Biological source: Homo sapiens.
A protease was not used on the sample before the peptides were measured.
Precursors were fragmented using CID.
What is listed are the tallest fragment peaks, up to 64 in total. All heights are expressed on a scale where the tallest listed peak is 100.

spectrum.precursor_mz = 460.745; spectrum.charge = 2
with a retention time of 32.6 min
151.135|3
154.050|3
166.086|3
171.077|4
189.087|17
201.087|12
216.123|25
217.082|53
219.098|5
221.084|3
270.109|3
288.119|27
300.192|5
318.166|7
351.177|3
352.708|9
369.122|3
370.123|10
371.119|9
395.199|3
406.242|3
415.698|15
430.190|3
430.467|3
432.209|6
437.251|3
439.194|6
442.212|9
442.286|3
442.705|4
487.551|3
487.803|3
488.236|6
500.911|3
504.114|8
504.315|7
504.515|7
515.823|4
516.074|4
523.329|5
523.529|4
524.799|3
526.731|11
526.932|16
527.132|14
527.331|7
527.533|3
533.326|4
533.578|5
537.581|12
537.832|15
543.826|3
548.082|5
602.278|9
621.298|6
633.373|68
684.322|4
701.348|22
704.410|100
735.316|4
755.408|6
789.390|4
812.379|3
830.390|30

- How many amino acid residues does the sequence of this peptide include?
  9 residues long.

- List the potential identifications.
  SEAPVHPAL
P(correct): 0.99
Other contenders: -

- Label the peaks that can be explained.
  {"300.192": "y3", "437.251": "y4", "633.373": "y6", "704.410": "y7", "352.708": "y7++", "217.082": "b2", "288.119": "b3", "621.298": "b6", "789.390": "b8", "395.199": "b8++", "270.109": "b3-H2O", "189.087": "a2", "201.087": "int. EA"}
Probably mixed in: ALDSTNVEA, 2+, precursor 460.22. Ions: y2 219.098, y3 318.166, y4 432.209, b5 488.236, b6 602.278, b7 701.348, y7 735.316, b8 830.390